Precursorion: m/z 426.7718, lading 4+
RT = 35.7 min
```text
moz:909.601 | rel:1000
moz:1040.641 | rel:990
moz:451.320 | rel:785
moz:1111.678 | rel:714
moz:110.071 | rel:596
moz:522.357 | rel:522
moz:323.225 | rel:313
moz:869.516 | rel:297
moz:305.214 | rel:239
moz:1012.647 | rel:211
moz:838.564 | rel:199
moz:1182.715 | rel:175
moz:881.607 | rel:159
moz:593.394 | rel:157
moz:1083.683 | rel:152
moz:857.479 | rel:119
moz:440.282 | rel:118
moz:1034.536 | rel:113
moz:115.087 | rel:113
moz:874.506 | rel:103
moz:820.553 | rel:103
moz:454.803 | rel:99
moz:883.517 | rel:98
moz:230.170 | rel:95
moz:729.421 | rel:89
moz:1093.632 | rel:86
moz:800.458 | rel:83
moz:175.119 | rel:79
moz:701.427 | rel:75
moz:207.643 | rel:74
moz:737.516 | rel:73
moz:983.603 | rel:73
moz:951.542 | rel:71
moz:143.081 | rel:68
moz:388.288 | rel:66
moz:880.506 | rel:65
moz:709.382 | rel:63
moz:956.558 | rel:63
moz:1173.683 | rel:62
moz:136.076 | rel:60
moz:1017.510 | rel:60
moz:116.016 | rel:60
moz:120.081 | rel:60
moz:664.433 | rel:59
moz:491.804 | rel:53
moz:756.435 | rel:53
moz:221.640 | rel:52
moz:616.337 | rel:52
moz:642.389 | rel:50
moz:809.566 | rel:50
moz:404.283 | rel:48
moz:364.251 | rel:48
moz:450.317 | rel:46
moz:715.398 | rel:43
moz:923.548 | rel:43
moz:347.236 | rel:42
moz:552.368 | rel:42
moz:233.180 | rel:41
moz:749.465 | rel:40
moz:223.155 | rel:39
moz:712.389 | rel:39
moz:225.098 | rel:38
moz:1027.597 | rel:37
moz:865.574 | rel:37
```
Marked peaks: y1+ +K[+304.2071] (451.320); y2+ +A (522.357); y3+ +A (593.394); y4+ +A (664.433); b1+ +[+304.2071]-K[+304.2071] (737.516); b2+ +T (838.564); b3+ +A (909.601); b4+ +M (1040.641); b5+ +A (1111.678); b6+ +A (1182.715); b2-H2O+ (820.553); a3+ (881.607); a4+ (1012.647); a5+ (1083.683); int AA-CO (115.087); int AA (143.081); tag ion (305.214)
Suggested sequence: [+304.2071]-K[+304.2071]TAMAAAK[+304.2071] - 99%
Mods: a TMTpro tag on the N-terminus, a TMTpro tag on K1 and a TMTpro tag on K8
Elemental formula: C57[13C]21H137N13[15N]6O19S
Calculated monoisotopic mass: 1703.0585 Da
Precursor mass error: -0.3 ppm
Neutral mass: 1703.058 Da
Residues the ladder does not order: none

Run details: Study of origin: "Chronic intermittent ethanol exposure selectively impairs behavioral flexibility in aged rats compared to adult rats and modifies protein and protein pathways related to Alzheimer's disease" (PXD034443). The biological material was derived from Rattus norvegicus. Conditions of this sample: material: hippocampus; time: young adult (8 weeks old at start); tmt mix: ethanol gavage and water gavage rats; fraction: 19. The protease used was trypsin. Run on Q Exactive HF.